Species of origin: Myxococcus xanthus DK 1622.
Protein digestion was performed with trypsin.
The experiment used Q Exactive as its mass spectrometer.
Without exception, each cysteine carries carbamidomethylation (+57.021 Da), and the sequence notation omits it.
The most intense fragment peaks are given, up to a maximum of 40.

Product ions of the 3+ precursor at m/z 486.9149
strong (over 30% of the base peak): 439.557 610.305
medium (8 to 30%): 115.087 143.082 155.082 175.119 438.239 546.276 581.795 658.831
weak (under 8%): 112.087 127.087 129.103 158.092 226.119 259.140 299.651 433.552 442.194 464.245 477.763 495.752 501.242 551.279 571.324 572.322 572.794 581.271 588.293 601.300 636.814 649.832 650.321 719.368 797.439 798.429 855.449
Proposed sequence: AAPGATDRPASSTTR [99%]
Modifications: none; Formula: C58H99N21O23; Monoisotopic mass: 1457.7223 Da; Mass error: +0.4 ppm; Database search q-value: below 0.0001; Measured neutral mass: 1457.723 Da; Residues the ladder does not order: P9-A10, S12-T14
Peak annotations:
175.119,y(1)
464.245,y(4)
551.279,y(5)
719.368,y(7)
438.239,y(8)++
495.752,y(9)++
546.276,y(10)++
581.795,y(11)++
610.305,y(12)++
658.831,y(13)++
439.557,y(13)+++
143.082,b(2)
158.092,y(1)-NH3
259.140,y(2)-NH3
572.794,y(11)-H2O++
601.300,y(12)-H2O++
649.832,y(13)-H2O++
650.321,y(13)-NH3++
115.087,a(2)
127.087,internal-PG-CO
155.082,internal-PG
226.119,internal-APG
442.194,internal-PGATD
112.087,immonium R-NH3